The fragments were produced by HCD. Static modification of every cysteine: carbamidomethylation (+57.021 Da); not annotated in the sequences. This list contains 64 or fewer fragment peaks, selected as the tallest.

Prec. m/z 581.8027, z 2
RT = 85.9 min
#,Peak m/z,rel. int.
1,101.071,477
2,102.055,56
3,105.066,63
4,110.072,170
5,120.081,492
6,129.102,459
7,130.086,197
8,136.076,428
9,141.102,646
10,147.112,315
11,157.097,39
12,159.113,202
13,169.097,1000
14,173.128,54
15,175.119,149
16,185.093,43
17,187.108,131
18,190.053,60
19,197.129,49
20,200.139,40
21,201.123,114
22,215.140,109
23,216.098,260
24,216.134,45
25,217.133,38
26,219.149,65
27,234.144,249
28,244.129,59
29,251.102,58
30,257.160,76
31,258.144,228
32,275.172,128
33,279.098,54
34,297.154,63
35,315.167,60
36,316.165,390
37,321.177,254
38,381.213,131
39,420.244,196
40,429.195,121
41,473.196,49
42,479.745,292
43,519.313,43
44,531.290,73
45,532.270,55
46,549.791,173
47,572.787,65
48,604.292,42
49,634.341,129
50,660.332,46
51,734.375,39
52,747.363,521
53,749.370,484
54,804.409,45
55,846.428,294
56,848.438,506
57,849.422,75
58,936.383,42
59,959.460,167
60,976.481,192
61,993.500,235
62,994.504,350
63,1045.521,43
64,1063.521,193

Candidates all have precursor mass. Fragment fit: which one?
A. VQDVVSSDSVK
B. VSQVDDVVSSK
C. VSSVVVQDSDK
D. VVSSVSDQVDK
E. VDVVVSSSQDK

B

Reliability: near certain
Fragment ions:
147.112,y(1)
234.144,y(2)
321.177,y(3)
420.244,y(4)
519.313,y(5)
634.341,y(6)
749.370,y(7)
848.438,y(8)
976.481,y(9)
1063.521,y(10)
532.270,y(10)(2+)
187.108,b(2)
315.167,b(3)
129.102,y(1)-H2O
130.086,y(1)-NH3
216.134,y(2)-H2O
959.460,y(9)-NH3
479.745,y(9)-H2O(2+)
1045.521,y(10)-H2O
169.097,b(2)-H2O
297.154,b(3)-H2O
159.113,a(2)
572.787,parent-H2O(2+)
216.098,internal SQ
429.195,internal VDDV
101.071,imm Q